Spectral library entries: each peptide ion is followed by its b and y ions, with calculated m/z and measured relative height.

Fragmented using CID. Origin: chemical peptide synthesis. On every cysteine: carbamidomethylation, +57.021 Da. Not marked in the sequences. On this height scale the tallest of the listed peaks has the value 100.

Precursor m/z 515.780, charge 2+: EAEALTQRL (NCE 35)
m/z: 201.0870; Int: 26.0 <b2>
m/z: 288.2030; Int: 41.6 <y2>
m/z: 315.7003; Int: 2.6 <y5(2+)>
m/z: 330.1296; Int: 13.0 <b3>
m/z: 351.2189; Int: 3.9 <y6(2+)>
m/z: 401.1667; Int: 16.9 <b4>
m/z: 416.2616; Int: 100.0 <y3>
m/z: 450.2327; Int: 79.2 <b8(2+)>
m/z: 451.2587; Int: 26.0 <y8(2+)>
m/z: 615.2985; Int: 14.3 <b6>
m/z: 630.3933; Int: 84.4 <y5>
m/z: 701.4304; Int: 52.0 <y6>
m/z: 743.3570; Int: 3.9 <b7>
m/z: 830.4730; Int: 18.2 <y7>
m/z: 899.4581; Int: 5.2 <b8>

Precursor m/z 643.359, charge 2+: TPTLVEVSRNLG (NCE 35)
m/z: 199.1077; Int: 4.0 <b2>
m/z: 300.1554; Int: 5.0 <b3>
m/z: 303.1663; Int: 3.0 <y3>
m/z: 323.1876; Int: 3.0 <y6(2+)>
m/z: 413.2395; Int: 12.0 <b4>
m/z: 437.2431; Int: 2.0 <y8(2+)>
m/z: 459.2674; Int: 15.0 <y4>
m/z: 492.2797; Int: 6.0 <b9(2+)>
m/z: 512.3079; Int: 24.0 <b5>
m/z: 544.3090; Int: 4.0 <y10(2+)>
m/z: 546.2994; Int: 33.0 <y5>
m/z: 549.3011; Int: 95.0 <b10(2+)>
m/z: 592.8353; Int: 27.0 <y11(2+)>
m/z: 605.8431; Int: 100.0 <b11(2+)>
m/z: 740.4189; Int: 11.0 <b7>
m/z: 774.4105; Int: 68.0 <y7>
m/z: 827.4509; Int: 6.0 <b8>
m/z: 873.4789; Int: 51.0 <y8>
m/z: 983.5520; Int: 15.0 <b9>
m/z: 986.5629; Int: 11.0 <y9>
m/z: 1087.6106; Int: 9.0 <y10>
m/z: 1097.5950; Int: 22.0 <b10>

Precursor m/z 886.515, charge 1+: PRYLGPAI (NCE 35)
m/z: 254.1611; Int: 8.0 <b2>
m/z: 300.1918; Int: 10.0 <y3>
m/z: 357.2133; Int: 27.0 <y4>
m/z: 417.2245; Int: 11.0 <b3>
m/z: 470.2973; Int: 23.0 <y5>
m/z: 530.3085; Int: 25.0 <b4>
m/z: 587.3300; Int: 48.0 <b5>
m/z: 633.3607; Int: 22.0 <y6>
m/z: 684.3828; Int: 19.0 <b6>
m/z: 755.4199; Int: 100.0 <b7>
m/z: 789.4617; Int: 21.0 <y7>

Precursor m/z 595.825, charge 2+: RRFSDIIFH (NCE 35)
m/z: 274.1586; Int: 2.0 <b4(2+)>
m/z: 303.1452; Int: 35.0 <y2>
m/z: 313.2095; Int: 7.0 <b2>
m/z: 322.6738; Int: 3.0 <y5(2+)>
m/z: 331.6721; Int: 60.0 <b5(2+)>
m/z: 366.1898; Int: 30.0 <y6(2+)>
m/z: 388.2141; Int: 19.0 <b6(2+)>
m/z: 416.2292; Int: 10.0 <y3>
m/z: 439.7240; Int: 3.0 <y7(2+)>
m/z: 444.7561; Int: 54.0 <b7(2+)>
m/z: 460.2779; Int: 3.0 <b3>
m/z: 518.2903; Int: 100.0 <b8(2+)>
m/z: 529.3133; Int: 68.0 <y4>
m/z: 547.3099; Int: 8.0 <b4>
m/z: 644.3402; Int: 12.0 <y5>
m/z: 662.3369; Int: 54.0 <b5>
m/z: 731.3723; Int: 5.0 <y6>
m/z: 775.4210; Int: 11.0 <b6>
m/z: 878.4407; Int: 5.0 <y7>
m/z: 888.5050; Int: 17.0 <b7>
m/z: 1034.5417; Int: 13.0 <y8>
m/z: 1035.5735; Int: 30.0 <b8>

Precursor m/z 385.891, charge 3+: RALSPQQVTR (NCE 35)
m/z: 175.1190; Int: 4.0 <y1>
m/z: 214.6344; Int: 1.0 <b4(2+)>
m/z: 252.1505; Int: 11.0 <y4(2+)>
m/z: 263.1608; Int: 6.0 <b5(2+)>
m/z: 276.1666; Int: 23.0 <y2>
m/z: 327.1901; Int: 100.0 <b6(2+)>
m/z: 341.2296; Int: 7.0 <b3>
m/z: 364.7061; Int: 35.0 <y6(2+)>
m/z: 375.2350; Int: 54.0 <y3>
m/z: 391.2194; Int: 8.0 <b7(2+)>
m/z: 408.2221; Int: 3.0 <y7(2+)>
m/z: 428.2616; Int: 51.0 <b4>
m/z: 440.7536; Int: 36.0 <b8(2+)>
m/z: 464.7642; Int: 1.0 <y8(2+)>
m/z: 491.2774; Int: 5.0 <b9(2+)>
m/z: 503.2936; Int: 78.0 <y4>
m/z: 525.3143; Int: 2.0 <b5>
m/z: 631.3522; Int: 3.0 <y5>
m/z: 653.3729; Int: 7.0 <b6>
m/z: 781.4315; Int: 1.0 <b7>

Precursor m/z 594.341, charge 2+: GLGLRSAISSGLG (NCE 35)
m/z: 171.1128; Int: 1.0 <b2>
m/z: 189.1234; Int: 4.0 <y2>
m/z: 246.1448; Int: 5.0 <y3>
m/z: 333.1768; Int: 7.0 <y4>
m/z: 341.2183; Int: 2.0 <b4>
m/z: 384.7400; Int: 3.0 <b8(2+)>
m/z: 420.2089; Int: 36.0 <y5>
m/z: 428.2560; Int: 4.0 <b9(2+)>
m/z: 471.7720; Int: 16.0 <b10(2+)>
m/z: 480.7773; Int: 1.0 <y10(2+)>
m/z: 497.3195; Int: 14.0 <b5>
m/z: 500.2827; Int: 64.0 <b11(2+)>
m/z: 509.2880; Int: 8.0 <y11(2+)>
m/z: 533.2930; Int: 20.0 <y6>
m/z: 556.8248; Int: 92.0 <b12(2+)>
m/z: 565.8300; Int: 10.0 <y12(2+)>
m/z: 655.3886; Int: 17.0 <b7>
m/z: 691.3621; Int: 4.0 <y8>
m/z: 768.4727; Int: 100.0 <b8>
m/z: 847.4632; Int: 6.0 <y9>
m/z: 855.5047; Int: 28.0 <b9>
m/z: 942.5367; Int: 21.0 <b10>
m/z: 999.5582; Int: 74.0 <b11>
m/z: 1017.5687; Int: 3.0 <y11>

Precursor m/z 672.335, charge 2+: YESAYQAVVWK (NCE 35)
m/z: 293.1132; Int: 29.0 <b2>
m/z: 333.1921; Int: 16.0 <y2>
m/z: 380.1452; Int: 6.0 <b3>
m/z: 432.2605; Int: 28.0 <y3>
m/z: 447.2476; Int: 2.0 <y7(2+)>
m/z: 451.1823; Int: 4.0 <b4>
m/z: 526.2822; Int: 2.0 <y9(2+)>
m/z: 531.3289; Int: 13.0 <y4>
m/z: 602.3661; Int: 15.0 <y5>
m/z: 614.2457; Int: 7.0 <b5>
m/z: 730.4246; Int: 22.0 <y6>
m/z: 742.3043; Int: 5.0 <b6>
m/z: 813.3414; Int: 6.0 <b7>
m/z: 893.4880; Int: 36.0 <y7>
m/z: 912.4098; Int: 17.0 <b8>
m/z: 964.5251; Int: 14.0 <y8>
m/z: 1011.4782; Int: 15.0 <b9>
m/z: 1051.5571; Int: 100.0 <y9>
m/z: 1180.5997; Int: 2.0 <y10>
m/z: 1197.5575; Int: 8.0 <b10>

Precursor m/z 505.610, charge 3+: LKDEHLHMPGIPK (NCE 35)
m/z: 147.1128; Int: 1.0 <y1>
m/z: 207.6392; Int: 1.0 <y4(2+)>
m/z: 242.1863; Int: 8.1 <b2>
m/z: 243.6316; Int: 2.0 <b4(2+)>
m/z: 244.1656; Int: 27.3 <y2>
m/z: 256.1656; Int: 4.0 <y5(2+)>
m/z: 312.1610; Int: 2.0 <b5(2+)>
m/z: 321.6858; Int: 2.0 <y6(2+)>
m/z: 357.2133; Int: 10.1 <b3>
m/z: 368.7030; Int: 2.0 <b6(2+)>
m/z: 390.2153; Int: 16.2 <y7(2+)>
m/z: 414.2711; Int: 4.0 <y4>
m/z: 437.2325; Int: 18.2 <b7(2+)>
m/z: 446.7573; Int: 14.1 <y8(2+)>
m/z: 486.2558; Int: 6.1 <b4>
m/z: 511.3239; Int: 20.2 <y5>
m/z: 515.2867; Int: 9.1 <y9(2+)>
m/z: 551.2791; Int: 3.0 <b9(2+)>
m/z: 579.8080; Int: 28.3 <y10(2+)>
m/z: 623.3148; Int: 11.1 <b5>
m/z: 636.3319; Int: 70.7 <b11(2+)>
m/z: 637.3215; Int: 100.0 <y11(2+)>
m/z: 642.3643; Int: 19.2 <y6>
m/z: 684.8583; Int: 9.1 <b12(2+)>
m/z: 701.3690; Int: 35.4 <y12(2+)>
m/z: 736.3988; Int: 9.1 <b6>
m/z: 779.4233; Int: 9.1 <y7>
m/z: 873.4577; Int: 3.0 <b7>
m/z: 892.5073; Int: 2.0 <y8>
m/z: 1004.4982; Int: 4.0 <b8>
m/z: 1158.5724; Int: 2.0 <b10>

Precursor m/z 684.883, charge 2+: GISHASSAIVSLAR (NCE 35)
m/z: 246.1561; Int: 3.0 <y2>
m/z: 359.2401; Int: 4.0 <y3>
m/z: 395.2037; Int: 8.0 <b4>
m/z: 446.2722; Int: 25.0 <y4>
m/z: 452.2665; Int: 2.0 <y9(2+)>
m/z: 466.2408; Int: 34.0 <b5>
m/z: 505.7669; Int: 1.0 <b11(2+)>
m/z: 545.3406; Int: 19.0 <y5>
m/z: 553.2729; Int: 14.0 <b6>
m/z: 556.3146; Int: 50.0 <y11(2+)>
m/z: 562.3090; Int: 2.0 <b12(2+)>
m/z: 597.8275; Int: 2.0 <b13(2+)>
m/z: 599.8306; Int: 59.0 <y12(2+)>
m/z: 640.3049; Int: 12.0 <b7>
m/z: 656.3726; Int: 6.0 <y13(2+)>
m/z: 658.4246; Int: 21.0 <y6>
m/z: 711.3420; Int: 8.0 <b8>
m/z: 729.4617; Int: 19.0 <y7>
m/z: 816.4938; Int: 31.0 <y8>
m/z: 824.4261; Int: 11.0 <b9>
m/z: 903.5258; Int: 100.0 <y9>
m/z: 923.4945; Int: 19.0 <b10>
m/z: 974.5629; Int: 69.0 <y10>
m/z: 1010.5266; Int: 5.0 <b11>
m/z: 1111.6218; Int: 5.0 <y11>
m/z: 1123.6106; Int: 2.0 <b12>
m/z: 1194.6477; Int: 3.0 <b13>
m/z: 1198.6538; Int: 3.0 <y12>

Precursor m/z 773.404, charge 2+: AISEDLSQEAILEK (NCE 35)
m/z: 272.1605; Int: 3.0 <b3>
m/z: 276.1554; Int: 14.0 <y2>
m/z: 389.2395; Int: 88.0 <y3>
m/z: 401.2031; Int: 3.0 <b4>
m/z: 502.3235; Int: 49.0 <y4>
m/z: 516.2300; Int: 20.0 <b5>
m/z: 573.3607; Int: 32.0 <y5>
m/z: 629.3141; Int: 30.0 <b6>
m/z: 637.8273; Int: 1.0 <y11(2+)>
m/z: 681.3434; Int: 66.0 <y12(2+)>
m/z: 702.4033; Int: 33.0 <y6>
m/z: 716.3461; Int: 11.0 <b7>
m/z: 737.8854; Int: 3.0 <y13(2+)>
m/z: 830.4618; Int: 33.0 <y7>
m/z: 844.4047; Int: 11.0 <b8>
m/z: 917.4938; Int: 100.0 <y8>
m/z: 973.4473; Int: 23.0 <b9>
m/z: 1030.5779; Int: 29.0 <y9>
m/z: 1044.4844; Int: 34.0 <b10>
m/z: 1145.6049; Int: 35.0 <y10>
m/z: 1157.5685; Int: 80.0 <b11>
m/z: 1270.6525; Int: 22.0 <b12>
m/z: 1274.6475; Int: 8.0 <y11>
m/z: 1361.6794; Int: 32.0 <y12>
m/z: 1399.6951; Int: 24.0 <b13>

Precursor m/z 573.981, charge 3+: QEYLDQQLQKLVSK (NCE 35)
m/z: 234.1448; Int: 6.0 <y2>
m/z: 258.1085; Int: 2.0 <b2>
m/z: 333.2133; Int: 4.0 <y3>
m/z: 408.2711; Int: 6.0 <y7(2+)>
m/z: 446.2973; Int: 6.0 <y4>
m/z: 472.3004; Int: 10.0 <y8(2+)>
m/z: 536.3297; Int: 98.0 <y9(2+)>
m/z: 593.8431; Int: 100.0 <y10(2+)>
m/z: 649.2828; Int: 4.0 <b5>
m/z: 650.3852; Int: 64.0 <y11(2+)>
m/z: 702.4509; Int: 8.0 <y6>
m/z: 731.9169; Int: 76.0 <y12(2+)>
m/z: 787.4147; Int: 6.0 <b13(2+)>
m/z: 796.4381; Int: 4.0 <y13(2+)>
m/z: 815.5349; Int: 6.0 <y7>

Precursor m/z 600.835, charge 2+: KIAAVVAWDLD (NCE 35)
m/z: 242.1863; Int: 2.0 <b2>
m/z: 247.1288; Int: 8.0 <y2>
m/z: 313.2234; Int: 3.0 <b3>
m/z: 362.1558; Int: 15.0 <y3>
m/z: 384.2605; Int: 9.0 <b4>
m/z: 420.2605; Int: 1.0 <b8(2+)>
m/z: 477.7740; Int: 11.0 <b9(2+)>
m/z: 483.3289; Int: 100.0 <b5>
m/z: 534.3160; Int: 52.0 <b10(2+)>
m/z: 548.2351; Int: 30.0 <y4>
m/z: 582.3973; Int: 70.0 <b6>
m/z: 619.2722; Int: 40.0 <y5>
m/z: 653.4344; Int: 33.0 <b7>
m/z: 718.3406; Int: 76.0 <y6>
m/z: 817.4091; Int: 10.0 <y7>
m/z: 839.5138; Int: 52.0 <b8>
m/z: 888.4462; Int: 6.0 <y8>
m/z: 954.5407; Int: 35.0 <b9>
m/z: 959.4833; Int: 8.0 <y9>
m/z: 1067.6248; Int: 6.0 <b10>